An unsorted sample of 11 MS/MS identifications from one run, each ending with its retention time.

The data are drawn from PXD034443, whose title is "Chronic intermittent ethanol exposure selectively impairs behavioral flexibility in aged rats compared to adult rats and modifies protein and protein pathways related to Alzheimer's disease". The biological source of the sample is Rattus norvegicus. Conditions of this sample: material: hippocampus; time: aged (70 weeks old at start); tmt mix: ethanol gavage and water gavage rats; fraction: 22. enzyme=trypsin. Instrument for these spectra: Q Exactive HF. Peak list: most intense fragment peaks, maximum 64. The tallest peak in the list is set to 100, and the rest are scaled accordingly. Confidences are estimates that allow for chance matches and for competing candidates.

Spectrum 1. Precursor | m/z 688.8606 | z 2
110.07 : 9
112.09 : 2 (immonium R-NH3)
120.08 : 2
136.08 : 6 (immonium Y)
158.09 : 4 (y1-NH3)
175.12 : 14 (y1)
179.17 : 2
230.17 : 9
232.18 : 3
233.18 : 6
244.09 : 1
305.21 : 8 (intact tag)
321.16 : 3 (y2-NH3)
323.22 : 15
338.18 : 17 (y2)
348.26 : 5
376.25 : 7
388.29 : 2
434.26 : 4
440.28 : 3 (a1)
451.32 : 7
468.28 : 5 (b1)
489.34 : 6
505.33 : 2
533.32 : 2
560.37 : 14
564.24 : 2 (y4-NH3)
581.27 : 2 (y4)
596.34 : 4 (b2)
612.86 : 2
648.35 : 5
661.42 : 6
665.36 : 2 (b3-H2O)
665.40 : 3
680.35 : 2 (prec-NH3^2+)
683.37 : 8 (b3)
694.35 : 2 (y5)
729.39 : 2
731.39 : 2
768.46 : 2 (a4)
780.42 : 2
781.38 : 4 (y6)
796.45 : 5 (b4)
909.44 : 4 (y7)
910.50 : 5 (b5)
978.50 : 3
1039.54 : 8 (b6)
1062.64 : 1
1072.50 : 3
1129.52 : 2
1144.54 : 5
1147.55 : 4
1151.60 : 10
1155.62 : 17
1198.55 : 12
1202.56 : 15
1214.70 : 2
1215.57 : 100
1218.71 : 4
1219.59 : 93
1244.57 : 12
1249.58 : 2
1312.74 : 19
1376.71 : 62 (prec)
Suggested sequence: (+304.21)-YQSLNEYR - 99%
Recorded at 41.3 min

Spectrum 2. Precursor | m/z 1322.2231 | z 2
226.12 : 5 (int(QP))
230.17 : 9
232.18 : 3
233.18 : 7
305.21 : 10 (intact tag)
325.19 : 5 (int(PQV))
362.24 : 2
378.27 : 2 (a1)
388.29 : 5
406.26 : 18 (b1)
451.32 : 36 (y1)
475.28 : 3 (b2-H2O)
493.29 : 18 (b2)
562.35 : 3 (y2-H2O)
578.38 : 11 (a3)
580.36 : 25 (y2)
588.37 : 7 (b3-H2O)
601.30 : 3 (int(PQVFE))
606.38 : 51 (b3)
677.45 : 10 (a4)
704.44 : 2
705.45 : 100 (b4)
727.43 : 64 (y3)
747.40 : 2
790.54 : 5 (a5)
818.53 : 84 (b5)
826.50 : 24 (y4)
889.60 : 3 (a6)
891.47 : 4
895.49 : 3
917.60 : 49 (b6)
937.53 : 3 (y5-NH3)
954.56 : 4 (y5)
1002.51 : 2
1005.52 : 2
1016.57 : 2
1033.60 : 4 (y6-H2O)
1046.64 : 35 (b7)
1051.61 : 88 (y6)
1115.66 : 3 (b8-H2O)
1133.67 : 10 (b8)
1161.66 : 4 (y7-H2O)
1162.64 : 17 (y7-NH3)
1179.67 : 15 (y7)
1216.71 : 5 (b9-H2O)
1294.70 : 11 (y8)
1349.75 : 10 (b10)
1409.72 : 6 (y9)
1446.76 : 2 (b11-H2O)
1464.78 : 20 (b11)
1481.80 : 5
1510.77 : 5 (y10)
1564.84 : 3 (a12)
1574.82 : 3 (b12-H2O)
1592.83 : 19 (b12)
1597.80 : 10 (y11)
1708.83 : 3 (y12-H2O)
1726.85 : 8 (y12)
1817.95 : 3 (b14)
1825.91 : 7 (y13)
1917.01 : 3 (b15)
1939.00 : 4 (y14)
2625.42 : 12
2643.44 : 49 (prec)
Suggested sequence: (+304.21)-TSLVIVESTDDQPQVFEK(+304.21) - 99%
Recorded at 82.5 min

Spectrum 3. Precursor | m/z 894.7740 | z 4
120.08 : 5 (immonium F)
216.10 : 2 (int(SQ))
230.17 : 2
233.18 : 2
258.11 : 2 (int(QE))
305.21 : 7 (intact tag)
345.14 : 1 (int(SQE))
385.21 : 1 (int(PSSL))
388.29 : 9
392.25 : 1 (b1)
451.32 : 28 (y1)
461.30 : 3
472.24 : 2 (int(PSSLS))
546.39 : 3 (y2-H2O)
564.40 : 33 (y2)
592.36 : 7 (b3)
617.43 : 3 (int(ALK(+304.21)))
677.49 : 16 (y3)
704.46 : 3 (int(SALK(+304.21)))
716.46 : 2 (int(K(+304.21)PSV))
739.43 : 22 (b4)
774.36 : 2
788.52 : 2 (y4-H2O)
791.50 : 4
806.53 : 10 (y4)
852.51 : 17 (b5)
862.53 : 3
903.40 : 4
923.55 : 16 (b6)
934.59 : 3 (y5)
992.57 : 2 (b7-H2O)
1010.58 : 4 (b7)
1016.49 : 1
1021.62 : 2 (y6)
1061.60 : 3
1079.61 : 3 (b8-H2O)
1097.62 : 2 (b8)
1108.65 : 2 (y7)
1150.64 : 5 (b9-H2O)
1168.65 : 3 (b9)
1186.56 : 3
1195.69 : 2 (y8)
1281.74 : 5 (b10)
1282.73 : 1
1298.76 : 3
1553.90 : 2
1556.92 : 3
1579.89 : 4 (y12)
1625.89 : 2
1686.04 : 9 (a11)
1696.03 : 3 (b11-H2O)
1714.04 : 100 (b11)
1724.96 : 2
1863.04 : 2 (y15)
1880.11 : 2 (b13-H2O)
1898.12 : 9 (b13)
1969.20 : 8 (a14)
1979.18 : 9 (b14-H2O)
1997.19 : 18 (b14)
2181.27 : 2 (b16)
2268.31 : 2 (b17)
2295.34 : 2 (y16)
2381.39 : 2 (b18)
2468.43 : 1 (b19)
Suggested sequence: (+304.21)-SSLFLASSALK(+304.21)PSVPSSLSSSQEILK(+304.21) - 99%
Recorded at 88.5 min

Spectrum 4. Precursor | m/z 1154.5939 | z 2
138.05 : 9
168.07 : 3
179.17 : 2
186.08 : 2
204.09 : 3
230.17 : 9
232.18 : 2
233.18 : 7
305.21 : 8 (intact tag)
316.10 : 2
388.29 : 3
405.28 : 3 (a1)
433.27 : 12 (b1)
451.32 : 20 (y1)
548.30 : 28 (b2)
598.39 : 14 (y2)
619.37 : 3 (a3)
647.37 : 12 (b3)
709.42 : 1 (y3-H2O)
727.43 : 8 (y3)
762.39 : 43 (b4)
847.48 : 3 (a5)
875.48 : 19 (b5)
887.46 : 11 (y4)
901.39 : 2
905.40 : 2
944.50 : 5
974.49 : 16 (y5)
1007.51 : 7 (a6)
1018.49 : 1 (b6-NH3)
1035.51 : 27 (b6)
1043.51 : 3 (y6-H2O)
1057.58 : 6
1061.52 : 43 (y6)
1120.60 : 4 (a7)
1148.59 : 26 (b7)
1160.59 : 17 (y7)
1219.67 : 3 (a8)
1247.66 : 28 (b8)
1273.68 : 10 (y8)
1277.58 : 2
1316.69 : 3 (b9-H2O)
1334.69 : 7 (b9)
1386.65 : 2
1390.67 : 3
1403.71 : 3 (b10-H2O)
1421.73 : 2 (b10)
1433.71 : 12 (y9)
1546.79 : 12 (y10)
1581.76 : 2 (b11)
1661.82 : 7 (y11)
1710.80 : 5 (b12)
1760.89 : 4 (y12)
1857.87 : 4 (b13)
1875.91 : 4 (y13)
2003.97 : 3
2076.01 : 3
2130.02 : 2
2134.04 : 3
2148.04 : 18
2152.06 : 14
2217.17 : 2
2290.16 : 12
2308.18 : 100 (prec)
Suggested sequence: (+304.21)-QDVDLC(+57.02)LVSSC(+57.02)EFK(+304.21) - 99%
Recorded at 79.6 min

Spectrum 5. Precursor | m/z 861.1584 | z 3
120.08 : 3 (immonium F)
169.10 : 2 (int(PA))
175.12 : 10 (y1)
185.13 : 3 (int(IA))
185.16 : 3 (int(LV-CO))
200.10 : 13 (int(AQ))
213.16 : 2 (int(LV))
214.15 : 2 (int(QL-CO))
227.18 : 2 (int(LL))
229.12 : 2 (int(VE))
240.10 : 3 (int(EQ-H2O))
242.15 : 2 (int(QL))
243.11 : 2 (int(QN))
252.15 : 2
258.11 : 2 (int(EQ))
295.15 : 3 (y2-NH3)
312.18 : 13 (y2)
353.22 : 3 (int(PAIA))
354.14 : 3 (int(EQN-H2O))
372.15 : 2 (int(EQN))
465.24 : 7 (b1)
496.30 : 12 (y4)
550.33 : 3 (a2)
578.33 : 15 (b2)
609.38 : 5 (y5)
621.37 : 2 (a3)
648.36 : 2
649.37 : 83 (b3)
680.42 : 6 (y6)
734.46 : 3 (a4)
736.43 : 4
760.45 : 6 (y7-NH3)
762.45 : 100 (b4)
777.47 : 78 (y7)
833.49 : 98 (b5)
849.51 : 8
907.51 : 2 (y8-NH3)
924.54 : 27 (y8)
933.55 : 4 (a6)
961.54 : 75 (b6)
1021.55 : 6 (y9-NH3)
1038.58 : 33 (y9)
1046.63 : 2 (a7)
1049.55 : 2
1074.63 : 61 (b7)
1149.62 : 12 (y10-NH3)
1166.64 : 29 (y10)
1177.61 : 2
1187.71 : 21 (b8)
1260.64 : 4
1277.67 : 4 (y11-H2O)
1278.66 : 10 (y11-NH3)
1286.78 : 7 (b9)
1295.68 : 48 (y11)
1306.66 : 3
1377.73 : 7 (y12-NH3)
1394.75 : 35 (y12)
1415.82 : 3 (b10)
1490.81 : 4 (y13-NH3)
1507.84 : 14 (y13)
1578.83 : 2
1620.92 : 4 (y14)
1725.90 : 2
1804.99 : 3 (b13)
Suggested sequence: (+304.21)-C(+57.02)IALAQLLVEQNFPAIAIHR - 99%
Recorded at 98.0 min

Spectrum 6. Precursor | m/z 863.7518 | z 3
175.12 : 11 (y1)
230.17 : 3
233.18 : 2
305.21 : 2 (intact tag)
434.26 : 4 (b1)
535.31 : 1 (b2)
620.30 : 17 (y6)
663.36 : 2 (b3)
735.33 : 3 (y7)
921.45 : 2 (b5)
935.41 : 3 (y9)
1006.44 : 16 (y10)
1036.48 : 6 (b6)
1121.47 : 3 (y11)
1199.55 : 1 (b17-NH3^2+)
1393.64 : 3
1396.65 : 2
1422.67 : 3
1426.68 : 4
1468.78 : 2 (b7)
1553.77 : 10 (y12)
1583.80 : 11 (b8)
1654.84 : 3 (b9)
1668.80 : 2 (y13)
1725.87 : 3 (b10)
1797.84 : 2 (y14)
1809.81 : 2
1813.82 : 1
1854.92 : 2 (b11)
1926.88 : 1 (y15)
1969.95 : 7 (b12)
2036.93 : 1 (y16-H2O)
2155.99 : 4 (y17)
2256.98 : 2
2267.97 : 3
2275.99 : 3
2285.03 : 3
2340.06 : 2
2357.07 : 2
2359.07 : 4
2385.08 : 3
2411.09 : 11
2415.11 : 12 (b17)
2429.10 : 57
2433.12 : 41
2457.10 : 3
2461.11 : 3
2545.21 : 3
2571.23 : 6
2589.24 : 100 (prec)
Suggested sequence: (+304.21)-ETQEEDK(+304.21)DAAEDSATADR - 99%
Recorded at 29.9 min

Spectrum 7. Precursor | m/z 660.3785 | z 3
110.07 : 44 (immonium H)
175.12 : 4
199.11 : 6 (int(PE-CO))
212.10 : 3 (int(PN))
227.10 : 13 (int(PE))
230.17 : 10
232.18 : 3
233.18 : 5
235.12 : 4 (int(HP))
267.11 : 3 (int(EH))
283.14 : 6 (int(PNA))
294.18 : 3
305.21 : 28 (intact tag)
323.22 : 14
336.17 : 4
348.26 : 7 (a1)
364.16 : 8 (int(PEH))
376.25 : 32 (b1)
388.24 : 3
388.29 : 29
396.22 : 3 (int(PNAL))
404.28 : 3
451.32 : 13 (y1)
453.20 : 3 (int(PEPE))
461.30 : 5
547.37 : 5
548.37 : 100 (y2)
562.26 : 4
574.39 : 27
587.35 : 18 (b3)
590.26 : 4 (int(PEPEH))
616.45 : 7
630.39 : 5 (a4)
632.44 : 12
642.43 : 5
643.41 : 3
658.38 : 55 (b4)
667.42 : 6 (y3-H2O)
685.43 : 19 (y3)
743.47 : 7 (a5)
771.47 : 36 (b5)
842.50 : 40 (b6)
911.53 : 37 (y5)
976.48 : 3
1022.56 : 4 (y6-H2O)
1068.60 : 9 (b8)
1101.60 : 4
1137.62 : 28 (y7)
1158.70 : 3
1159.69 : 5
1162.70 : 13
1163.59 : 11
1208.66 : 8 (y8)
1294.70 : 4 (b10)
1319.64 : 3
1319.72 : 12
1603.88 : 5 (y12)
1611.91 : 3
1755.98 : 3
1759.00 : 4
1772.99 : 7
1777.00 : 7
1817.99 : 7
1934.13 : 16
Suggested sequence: (+304.21)-APNALAPEPEHPK(+304.21) - 99%
Recorded at 40.4 min

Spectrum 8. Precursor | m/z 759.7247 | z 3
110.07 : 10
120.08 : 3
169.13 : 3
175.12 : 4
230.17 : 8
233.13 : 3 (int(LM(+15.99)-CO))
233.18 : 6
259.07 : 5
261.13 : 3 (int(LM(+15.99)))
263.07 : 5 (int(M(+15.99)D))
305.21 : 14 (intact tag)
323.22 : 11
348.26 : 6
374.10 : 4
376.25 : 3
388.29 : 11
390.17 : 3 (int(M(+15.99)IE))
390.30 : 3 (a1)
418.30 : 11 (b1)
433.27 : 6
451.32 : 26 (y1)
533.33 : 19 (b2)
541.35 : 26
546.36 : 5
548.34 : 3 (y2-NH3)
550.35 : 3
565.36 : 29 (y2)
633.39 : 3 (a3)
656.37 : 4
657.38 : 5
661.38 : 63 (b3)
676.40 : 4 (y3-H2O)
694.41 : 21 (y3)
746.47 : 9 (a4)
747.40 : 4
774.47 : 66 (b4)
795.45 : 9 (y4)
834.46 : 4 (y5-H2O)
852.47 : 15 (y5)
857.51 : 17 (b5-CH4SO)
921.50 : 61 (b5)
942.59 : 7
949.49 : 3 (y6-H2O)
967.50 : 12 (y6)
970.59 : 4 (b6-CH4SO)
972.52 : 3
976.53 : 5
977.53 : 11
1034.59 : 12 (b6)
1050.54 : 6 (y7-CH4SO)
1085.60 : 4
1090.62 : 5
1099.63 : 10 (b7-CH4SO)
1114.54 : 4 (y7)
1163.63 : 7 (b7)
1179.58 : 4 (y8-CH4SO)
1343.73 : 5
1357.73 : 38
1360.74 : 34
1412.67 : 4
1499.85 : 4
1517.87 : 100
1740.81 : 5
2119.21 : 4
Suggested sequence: (+304.21)-IDQLM(+15.99)IEM(+15.99)DGTENK(+304.21) - 99%
Recorded at 65.8 min

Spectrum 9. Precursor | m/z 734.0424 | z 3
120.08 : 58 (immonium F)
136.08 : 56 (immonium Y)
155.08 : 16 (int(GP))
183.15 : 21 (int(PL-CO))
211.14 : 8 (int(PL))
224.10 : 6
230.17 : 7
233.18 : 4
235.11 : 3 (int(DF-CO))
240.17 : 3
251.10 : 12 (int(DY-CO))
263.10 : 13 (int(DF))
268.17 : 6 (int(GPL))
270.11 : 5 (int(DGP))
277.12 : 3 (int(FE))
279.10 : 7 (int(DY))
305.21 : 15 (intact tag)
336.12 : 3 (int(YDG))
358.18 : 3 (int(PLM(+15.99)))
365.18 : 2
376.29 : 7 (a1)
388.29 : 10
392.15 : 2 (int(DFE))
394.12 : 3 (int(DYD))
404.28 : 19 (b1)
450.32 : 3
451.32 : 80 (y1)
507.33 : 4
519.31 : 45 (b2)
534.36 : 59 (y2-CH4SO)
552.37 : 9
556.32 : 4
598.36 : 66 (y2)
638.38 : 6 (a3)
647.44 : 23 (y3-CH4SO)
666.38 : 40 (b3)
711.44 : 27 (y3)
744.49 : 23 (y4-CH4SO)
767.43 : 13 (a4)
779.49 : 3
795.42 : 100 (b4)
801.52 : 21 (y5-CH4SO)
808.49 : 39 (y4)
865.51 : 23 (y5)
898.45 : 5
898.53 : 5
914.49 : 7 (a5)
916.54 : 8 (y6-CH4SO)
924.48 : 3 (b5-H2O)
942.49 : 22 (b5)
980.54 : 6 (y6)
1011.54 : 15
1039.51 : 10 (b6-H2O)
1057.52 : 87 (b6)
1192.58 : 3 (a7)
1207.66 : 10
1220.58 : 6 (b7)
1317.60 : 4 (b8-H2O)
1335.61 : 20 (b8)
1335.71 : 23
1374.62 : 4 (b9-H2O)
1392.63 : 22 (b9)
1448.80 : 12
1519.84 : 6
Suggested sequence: (+304.21)-VDFEFDYDGPLM(+15.99)K(+304.21) - 99%
Recorded at 87.3 min

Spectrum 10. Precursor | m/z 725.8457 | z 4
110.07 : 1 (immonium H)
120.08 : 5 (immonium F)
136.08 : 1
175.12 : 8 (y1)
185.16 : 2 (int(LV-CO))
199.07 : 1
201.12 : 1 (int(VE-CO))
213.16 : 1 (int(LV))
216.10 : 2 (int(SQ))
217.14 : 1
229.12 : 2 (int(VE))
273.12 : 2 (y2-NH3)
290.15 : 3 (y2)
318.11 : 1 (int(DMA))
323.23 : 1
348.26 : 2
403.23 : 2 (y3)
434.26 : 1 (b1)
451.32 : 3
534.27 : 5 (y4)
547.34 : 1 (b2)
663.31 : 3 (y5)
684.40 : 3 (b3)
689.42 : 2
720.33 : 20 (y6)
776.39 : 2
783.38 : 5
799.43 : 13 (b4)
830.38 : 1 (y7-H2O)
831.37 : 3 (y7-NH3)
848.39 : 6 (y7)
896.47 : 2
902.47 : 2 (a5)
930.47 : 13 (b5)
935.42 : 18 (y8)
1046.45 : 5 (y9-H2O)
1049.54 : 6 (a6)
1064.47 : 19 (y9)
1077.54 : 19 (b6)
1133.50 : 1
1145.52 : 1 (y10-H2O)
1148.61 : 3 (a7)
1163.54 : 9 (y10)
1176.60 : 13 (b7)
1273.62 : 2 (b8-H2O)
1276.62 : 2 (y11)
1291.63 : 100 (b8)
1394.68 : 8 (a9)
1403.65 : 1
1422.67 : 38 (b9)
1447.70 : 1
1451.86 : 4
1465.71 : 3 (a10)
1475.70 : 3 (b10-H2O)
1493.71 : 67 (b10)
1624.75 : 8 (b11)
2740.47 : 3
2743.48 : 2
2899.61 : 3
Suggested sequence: (+304.21)-ELHDMFVDMAMLVESQGEMIDR - 99%
Recorded at 104.8 min

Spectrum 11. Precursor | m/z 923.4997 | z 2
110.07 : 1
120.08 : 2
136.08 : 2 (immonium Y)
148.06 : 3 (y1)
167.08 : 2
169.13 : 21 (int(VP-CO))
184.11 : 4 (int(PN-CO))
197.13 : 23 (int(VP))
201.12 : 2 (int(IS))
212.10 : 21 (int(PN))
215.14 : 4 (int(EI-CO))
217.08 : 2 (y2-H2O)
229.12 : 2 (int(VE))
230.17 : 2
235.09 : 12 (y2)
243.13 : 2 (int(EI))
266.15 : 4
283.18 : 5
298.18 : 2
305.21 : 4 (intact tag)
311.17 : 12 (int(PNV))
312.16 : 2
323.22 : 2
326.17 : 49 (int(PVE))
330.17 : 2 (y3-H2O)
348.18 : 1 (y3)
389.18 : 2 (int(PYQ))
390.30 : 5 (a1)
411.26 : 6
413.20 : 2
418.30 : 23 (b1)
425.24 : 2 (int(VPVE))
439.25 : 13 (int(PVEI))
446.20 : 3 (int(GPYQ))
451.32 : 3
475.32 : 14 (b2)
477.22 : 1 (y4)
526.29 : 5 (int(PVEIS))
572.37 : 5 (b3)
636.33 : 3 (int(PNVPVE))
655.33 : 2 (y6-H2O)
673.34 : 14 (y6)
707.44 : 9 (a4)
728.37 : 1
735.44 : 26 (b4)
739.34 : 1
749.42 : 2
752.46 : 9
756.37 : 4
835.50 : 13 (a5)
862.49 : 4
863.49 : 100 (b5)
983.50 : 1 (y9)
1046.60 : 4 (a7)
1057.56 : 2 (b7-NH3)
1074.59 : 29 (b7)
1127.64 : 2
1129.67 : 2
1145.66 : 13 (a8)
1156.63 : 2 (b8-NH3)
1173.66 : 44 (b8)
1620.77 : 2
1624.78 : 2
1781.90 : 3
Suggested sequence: (+304.21)-IGPYQPNVPVEISE - 99%
Recorded at 88.6 min